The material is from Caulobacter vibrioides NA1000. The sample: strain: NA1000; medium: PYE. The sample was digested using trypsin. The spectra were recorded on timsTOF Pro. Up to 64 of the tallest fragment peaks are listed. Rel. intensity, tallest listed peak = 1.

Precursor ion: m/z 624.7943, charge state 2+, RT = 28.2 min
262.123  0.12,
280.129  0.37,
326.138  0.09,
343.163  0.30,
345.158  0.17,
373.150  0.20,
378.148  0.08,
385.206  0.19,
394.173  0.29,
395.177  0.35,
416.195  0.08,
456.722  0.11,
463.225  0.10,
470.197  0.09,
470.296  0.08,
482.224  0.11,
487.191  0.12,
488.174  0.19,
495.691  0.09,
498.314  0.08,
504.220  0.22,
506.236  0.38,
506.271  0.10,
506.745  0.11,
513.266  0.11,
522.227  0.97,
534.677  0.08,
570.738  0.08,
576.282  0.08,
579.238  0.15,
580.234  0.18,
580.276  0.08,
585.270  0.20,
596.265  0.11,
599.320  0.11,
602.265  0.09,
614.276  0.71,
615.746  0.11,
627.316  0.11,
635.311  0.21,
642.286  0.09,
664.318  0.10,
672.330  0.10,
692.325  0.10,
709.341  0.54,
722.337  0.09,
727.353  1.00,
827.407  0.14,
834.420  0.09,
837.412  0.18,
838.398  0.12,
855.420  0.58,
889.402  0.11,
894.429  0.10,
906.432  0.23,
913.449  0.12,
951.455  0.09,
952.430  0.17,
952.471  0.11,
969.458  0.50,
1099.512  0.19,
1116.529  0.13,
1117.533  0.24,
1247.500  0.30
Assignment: LNDPSSIQGGFN
Confidence: confident, 99%
Modifications: none | Chemical formula: C53H81N15O20 | Matched intensity: 58% | Bonds covered: 7 of 11 | Organism: Caulobacter vibrioides | Precursor neutral mass: 1247.574 Da | Cleavage: one end was not made by the enzyme
Fragment annotation:
- y(2), 280.129
- b(3)-NH3, 326.138
- b(3), 343.163
- int PSSI, 385.206
- y(4), 394.173
- int PSSIQ, 513.266
- y(5), 522.227
- b(6)-H2O, 596.265
- b(6), 614.276
- y(6), 635.311
- b(7)-H2O, 709.341
- y(7), 722.337
- b(7), 727.353
- b(8)-H2O, 837.412
- b(8)-NH3, 838.398
- b(8), 855.420
- y(9)-NH3, 889.402
- b(9)-H2O, 894.429
- y(9), 906.432
- b(10)-H2O, 951.455
- b(10)-NH3, 952.430
- b(10), 969.458
- b(11)-NH3, 1099.512
- b(11), 1116.529